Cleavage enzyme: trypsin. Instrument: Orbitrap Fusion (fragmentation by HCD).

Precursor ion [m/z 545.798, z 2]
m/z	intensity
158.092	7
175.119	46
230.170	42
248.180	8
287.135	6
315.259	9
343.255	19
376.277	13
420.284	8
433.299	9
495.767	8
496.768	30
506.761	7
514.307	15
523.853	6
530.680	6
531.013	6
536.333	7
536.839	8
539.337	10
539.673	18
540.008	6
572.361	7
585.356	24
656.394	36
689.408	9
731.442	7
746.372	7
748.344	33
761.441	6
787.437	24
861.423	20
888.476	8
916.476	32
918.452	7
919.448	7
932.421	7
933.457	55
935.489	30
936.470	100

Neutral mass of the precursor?
(m/z − 1.00728) × 2 = 1089.581 Da.

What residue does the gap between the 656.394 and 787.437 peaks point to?
Spacing 131.043 -> methionine (M), residue mass 131.040.

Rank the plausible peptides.
[TMT6plex]-LGANAMER (confident)

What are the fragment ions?
158.092,y1-NH3
175.119,y1
230.170,intact tag
287.135,y2-NH3
315.259,a1
343.255,b1
585.356,b4
656.394,b5
748.344,y7
787.437,b6
916.476,b7